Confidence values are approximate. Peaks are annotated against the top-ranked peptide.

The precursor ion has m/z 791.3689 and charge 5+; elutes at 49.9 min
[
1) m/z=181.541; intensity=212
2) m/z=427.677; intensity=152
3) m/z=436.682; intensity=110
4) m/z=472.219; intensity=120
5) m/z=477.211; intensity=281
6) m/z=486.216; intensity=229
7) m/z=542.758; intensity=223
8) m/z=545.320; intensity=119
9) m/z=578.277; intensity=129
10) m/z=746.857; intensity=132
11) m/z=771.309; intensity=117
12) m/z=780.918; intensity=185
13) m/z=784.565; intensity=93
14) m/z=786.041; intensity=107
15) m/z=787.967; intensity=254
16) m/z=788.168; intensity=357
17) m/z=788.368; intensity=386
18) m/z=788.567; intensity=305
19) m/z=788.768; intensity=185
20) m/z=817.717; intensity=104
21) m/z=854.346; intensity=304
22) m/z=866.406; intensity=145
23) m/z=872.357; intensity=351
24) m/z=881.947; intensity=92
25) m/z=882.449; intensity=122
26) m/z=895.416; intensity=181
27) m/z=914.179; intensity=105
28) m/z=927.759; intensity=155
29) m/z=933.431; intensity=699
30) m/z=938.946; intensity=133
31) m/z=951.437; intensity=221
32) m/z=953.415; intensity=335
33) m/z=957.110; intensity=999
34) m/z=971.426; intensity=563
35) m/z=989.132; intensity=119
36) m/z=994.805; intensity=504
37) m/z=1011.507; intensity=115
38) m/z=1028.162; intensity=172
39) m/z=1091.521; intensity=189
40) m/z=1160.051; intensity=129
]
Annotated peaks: 545.320: y4; 780.918: y12++; 881.947: y14++ +SD; 1011.507: y17++ +GTT; 1091.521: y18++ +C[Carbamidomethyl]; 1160.051: y19++ +H; 866.406: y21+++ +FM; 895.416: y22+++ +S; 933.431: y23+++ +N; 957.110: y24+++ +A; 994.805: y25+++ +I; 771.309: b7; 872.357: b8 +T; 436.682: b8++; 971.426: b9 +V; 486.216: b9++; 542.758: b10++ +I; 578.277: b11++ +A; 854.346: b8-H2O; 427.677: b8-H2O++; 953.415: b9-H2O; 477.211: b9-H2O++; 787.967: parent-NH3^5; 788.168: parent-NH3^5 13C; 788.368: parent-NH3^5 13C2; 788.567: parent-NH3^5 13C3; 882.449: y14++ 13C
Peptide: N[Deamidated]SVC[Carbamidomethyl]HTATVIANSFMHC[Carbamidomethyl]GTTSDQFLRDNLEWLAR
Probability: 0.85
Chemical formula: C168H258N50O55S3 | Calculated monoisotopic mass: 3951.8091 Da | Intensity explained: 80% | Backbone bonds with an ion: 13 of 33 | Precursor neutral mass: 3951.808 Da

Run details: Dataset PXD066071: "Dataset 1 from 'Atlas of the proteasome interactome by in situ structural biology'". Organism(s): Homo sapiens. Proteins were subjected to digestion with trypsin. Run on Orbitrap Eclipse.